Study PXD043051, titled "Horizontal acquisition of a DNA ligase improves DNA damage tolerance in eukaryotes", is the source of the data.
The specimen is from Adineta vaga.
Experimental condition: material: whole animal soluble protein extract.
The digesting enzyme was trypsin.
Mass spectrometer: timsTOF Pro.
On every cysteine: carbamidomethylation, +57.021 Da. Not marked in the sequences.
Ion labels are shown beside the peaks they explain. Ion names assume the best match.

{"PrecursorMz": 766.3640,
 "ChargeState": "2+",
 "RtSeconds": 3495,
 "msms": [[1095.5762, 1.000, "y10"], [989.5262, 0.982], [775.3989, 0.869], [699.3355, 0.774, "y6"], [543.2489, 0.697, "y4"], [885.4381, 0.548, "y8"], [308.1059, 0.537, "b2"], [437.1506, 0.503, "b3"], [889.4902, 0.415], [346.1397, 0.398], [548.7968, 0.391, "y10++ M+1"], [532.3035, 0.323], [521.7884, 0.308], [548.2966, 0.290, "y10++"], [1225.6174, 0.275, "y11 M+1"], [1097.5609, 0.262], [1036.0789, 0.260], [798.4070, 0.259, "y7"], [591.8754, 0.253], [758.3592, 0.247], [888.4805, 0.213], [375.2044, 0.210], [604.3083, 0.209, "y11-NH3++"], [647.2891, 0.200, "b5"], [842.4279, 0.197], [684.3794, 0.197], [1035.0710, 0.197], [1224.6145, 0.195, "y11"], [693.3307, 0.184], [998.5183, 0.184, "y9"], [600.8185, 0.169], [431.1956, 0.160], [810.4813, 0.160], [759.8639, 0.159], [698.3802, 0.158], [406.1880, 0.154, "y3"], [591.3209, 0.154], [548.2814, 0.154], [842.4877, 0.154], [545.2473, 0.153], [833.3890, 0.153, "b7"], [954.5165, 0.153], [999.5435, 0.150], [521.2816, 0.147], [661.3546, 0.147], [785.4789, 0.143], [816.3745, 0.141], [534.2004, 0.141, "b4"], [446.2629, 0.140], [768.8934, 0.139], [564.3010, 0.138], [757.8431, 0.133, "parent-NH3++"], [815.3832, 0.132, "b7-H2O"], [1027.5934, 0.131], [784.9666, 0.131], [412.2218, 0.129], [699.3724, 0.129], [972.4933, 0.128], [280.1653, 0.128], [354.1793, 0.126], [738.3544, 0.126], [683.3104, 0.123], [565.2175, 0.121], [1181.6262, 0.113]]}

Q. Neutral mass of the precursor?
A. (m/z − 1.00728) × 2 = 1530.713 Da.

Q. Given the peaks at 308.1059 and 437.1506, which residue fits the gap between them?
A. The two peaks differ by 129.0447; this matches glutamate (E), residue mass 129.0426.

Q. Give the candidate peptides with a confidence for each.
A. {"FCEPLSVGVHACR": "99%"}